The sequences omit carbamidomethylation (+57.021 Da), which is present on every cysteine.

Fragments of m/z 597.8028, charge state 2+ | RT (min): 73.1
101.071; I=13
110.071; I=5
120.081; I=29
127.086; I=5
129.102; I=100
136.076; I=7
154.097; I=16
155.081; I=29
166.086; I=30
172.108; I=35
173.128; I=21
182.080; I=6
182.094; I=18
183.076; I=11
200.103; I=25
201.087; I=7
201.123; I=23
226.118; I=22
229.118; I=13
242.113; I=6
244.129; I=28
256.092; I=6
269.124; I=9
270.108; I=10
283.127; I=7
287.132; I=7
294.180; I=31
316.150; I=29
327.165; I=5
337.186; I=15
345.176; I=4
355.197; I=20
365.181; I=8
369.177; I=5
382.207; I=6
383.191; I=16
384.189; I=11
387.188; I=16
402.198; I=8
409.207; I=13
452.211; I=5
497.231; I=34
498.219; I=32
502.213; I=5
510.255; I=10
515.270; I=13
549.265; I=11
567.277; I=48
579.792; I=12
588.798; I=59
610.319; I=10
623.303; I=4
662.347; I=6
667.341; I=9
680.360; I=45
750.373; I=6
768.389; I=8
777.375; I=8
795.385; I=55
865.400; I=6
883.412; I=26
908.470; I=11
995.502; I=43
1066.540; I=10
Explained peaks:
166.09	y1
294.18	y2
409.21	y3
510.26	y4
567.28	y5
680.36	y6
795.39	y7
908.47	y8
995.50	y9
1066.54	y10
200.10	b2
287.13	b3
549.27	y5-H2O
662.35	y6-H2O
777.38	y7-H2O
182.09	b2-H2O
183.08	b2-NH3
269.12	b3-H2O
270.11	b3-NH3
382.21	b4-H2O
383.19	b4-NH3
497.23	b5-H2O
498.22	b5-NH3
610.32	b6-H2O
667.34	b7-H2O
768.39	b8-H2O
883.41	b9-H2O
101.07	a1
172.11	a2
588.80	prec-H2O^2
173.13	internal-SL-CO
201.12	internal-SL
229.12	internal-LD
244.13	internal-DK
316.15	internal-SLD
327.17	internal-TDK-H2O
345.18	internal-TDK
387.19	internal-ASLD
402.20	internal-GTDK
120.08	F immonium
Top hit: QASLDLGTDKF
Certainty: firm, 99%
Theoretical neutral mass: 1193.5928 Da
Precursor error: -1.5 ppm
Matched intensity: 72%
Cleavages seen: 10 of 10
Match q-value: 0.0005
Protein match: ATP-dependent RNA helicase DDX1 (DDX1, Q92499)
Organism: Homo sapiens
Peptide ends: one end was not made by the enzyme
Residues whose order the peaks leave open: none

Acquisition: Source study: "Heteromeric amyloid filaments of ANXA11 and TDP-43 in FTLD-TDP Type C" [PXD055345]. Source organism: Homo sapiens. Sarkosyl-insoluble filaments, HFIP disassembly, urea, reduction/alkylation, chymotrypsin digestion, STAGE-tip fractionation (5-60% MeCN), nanoLC C18, Q Exactive Plus, DDA top15. Conditions of this sample: material: prefrontal cortex, sarkosyl-insoluble filament extract; clinical group: FTLD-TDP type C; extract: sarkosyl-insoluble, chymotrypsin digest; fraction: 2. Proteins were cut into peptides with chymotrypsin. Tandem mass spectra were obtained on Q Exactive Plus by means of HCD fragmentation.